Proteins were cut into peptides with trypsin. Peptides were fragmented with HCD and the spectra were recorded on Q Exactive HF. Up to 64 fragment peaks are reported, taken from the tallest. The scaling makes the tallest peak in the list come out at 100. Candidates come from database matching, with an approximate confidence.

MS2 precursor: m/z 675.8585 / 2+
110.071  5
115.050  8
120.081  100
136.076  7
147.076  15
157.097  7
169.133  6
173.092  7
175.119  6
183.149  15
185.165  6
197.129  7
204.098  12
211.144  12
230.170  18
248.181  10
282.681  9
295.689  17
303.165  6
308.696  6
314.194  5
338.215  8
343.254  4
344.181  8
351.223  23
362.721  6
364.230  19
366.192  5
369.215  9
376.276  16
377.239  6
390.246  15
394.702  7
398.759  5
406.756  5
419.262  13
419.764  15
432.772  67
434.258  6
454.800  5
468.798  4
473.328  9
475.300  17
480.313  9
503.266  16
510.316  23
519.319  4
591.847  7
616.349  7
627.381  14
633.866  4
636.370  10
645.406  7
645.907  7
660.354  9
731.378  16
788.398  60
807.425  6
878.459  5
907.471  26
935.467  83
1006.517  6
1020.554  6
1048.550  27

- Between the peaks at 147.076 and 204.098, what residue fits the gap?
  Observed 57.022, residue mass 57.021, matched to glycine (G).

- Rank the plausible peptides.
  (+229.16)-TGDIDGFLVGGA
Confidence in the match: secure

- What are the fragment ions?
  120.08: immonium F; 147.08: y2; 204.10: y3; 230.17: intact tag; 303.17: y4; 503.27: b3; 616.35: b4; 731.38: b5; 788.40: b6; 907.47: a7; 935.47: b7; 1020.55: a8; 1048.55: b8

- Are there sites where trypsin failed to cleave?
  None present.